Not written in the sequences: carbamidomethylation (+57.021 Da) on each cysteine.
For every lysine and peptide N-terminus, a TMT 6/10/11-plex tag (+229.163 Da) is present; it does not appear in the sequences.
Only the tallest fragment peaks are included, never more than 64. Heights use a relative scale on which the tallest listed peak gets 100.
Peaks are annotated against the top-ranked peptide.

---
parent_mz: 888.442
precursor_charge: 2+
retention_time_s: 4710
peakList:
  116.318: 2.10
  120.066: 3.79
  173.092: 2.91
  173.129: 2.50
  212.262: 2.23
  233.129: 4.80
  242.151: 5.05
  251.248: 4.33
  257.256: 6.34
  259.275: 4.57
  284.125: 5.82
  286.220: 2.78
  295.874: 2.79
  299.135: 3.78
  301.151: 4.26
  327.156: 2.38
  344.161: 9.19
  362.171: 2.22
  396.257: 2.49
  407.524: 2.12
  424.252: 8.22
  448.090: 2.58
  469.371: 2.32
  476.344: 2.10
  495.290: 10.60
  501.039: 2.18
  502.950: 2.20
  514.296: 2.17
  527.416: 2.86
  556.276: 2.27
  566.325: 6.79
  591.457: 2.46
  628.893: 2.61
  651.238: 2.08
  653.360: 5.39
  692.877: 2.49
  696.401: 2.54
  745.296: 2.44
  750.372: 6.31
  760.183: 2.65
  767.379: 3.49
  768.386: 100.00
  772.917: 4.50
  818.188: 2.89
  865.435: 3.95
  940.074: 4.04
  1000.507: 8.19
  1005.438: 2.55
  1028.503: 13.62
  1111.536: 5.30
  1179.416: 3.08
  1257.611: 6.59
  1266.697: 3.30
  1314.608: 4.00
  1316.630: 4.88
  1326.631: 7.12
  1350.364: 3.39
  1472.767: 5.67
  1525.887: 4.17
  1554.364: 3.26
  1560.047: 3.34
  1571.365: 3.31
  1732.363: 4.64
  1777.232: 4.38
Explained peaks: y(1) at 120.066, y(2)-H2O at 173.092, internal LQ at 242.151, y(3)-H2O at 301.151, internal PYT-H2O at 344.161, internal PYT at 362.171, a(2) at 396.257, b(2) at 424.252, b(3) at 495.290, b(9)-H2O²⁺ at 556.276, b(4) at 566.325, b(5) at 653.360, b(6)-H2O at 750.372, b(6) at 768.386, b(7) at 865.435, a(8) at 1000.507, b(8) at 1028.503, b(9)-H2O at 1111.536, b(11) at 1257.611, b(12)-H2O at 1326.631
Peptide matches: {"GHAASDPYTAGSLQAT": 0.99}
PTMs: only the fixed ones
Elemental formula: C73[13C]4H119N20[15N]O27
From protein: Putative C1q domain containing protein MgC1q8 (MgC1q8, F0V445)
Organism: Mytilus galloprovincialis
Peptide ends: one end was not made by the enzyme

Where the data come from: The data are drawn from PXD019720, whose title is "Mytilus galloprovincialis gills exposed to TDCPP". The sample under study is from Mytilus galloprovincialis. Experimental condition: run type: fraction series; material: gills; mixed conditions: control, solvent control (acetone) and TDCPP 10 µg/L at 7 and 28 days; extract: high pH reversed-phase peptide fraction; fraction: fraction 5. The protease here was trypsin. The data come from LTQ Orbitrap Elite.